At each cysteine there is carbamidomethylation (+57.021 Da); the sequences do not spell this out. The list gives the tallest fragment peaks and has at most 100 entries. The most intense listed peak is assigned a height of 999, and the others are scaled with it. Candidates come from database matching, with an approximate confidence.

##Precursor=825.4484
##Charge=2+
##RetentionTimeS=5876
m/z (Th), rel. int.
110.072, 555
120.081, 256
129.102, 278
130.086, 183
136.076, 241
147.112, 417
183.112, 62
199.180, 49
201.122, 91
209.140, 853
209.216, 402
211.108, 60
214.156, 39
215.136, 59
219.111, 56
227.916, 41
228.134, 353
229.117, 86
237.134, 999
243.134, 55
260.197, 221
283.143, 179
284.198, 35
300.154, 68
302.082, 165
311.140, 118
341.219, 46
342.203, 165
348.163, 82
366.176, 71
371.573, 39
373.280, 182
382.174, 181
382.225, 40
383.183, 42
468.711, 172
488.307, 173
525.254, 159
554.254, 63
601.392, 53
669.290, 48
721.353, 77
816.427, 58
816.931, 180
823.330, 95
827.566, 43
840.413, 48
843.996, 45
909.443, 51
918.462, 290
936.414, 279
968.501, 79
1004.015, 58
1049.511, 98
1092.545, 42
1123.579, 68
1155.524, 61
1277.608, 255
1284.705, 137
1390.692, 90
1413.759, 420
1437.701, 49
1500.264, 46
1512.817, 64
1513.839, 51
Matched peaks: 147.11 y1 | 260.20 y2 | 373.28 y3 | 488.31 y4 | 601.39 y5 | 827.57 y7 | 1284.71 y11 | 1413.76 y12 | 1512.82 y13 | 237.13 b2 | 366.18 b3 | 823.33 b7 | 936.41 b8 | 468.71 b8++ | 525.25 b9++ | 1277.61 b11 | 1390.69 b12 | 129.10 y1-H2O | 130.09 y1-NH3 | 348.16 b3-H2O | 209.14 a2 | 816.93 p-NH3++ | 201.12 internal VE-CO | 211.11 internal VE-H2O | 229.12 internal VE | 342.20 internal DLL | 110.07 H immonium
Interpretation: HVENNNDLLLDLIK
Probability: 0.99
Theoretical neutral mass: 1648.8784 Da; Intensity explained: 63%; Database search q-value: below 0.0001; Stretches of unproven order: N4-D7
Probably mixed in: LNLEAVGVELDQAGAVKVDEYSR, 3+, precursor 825.76. Ions: 228.13 b2 | 341.22 b3 | 554.25 y4 | 1123.58 y10 | 1437.70 y13

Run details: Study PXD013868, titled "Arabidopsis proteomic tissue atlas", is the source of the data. Sample: Arabidopsis thaliana. Recorded for this sample: strain: Columbia-0; genotype: wild type. Digestion was done with trypsin. Data were collected with HCD fragmentation on Q Exactive HF.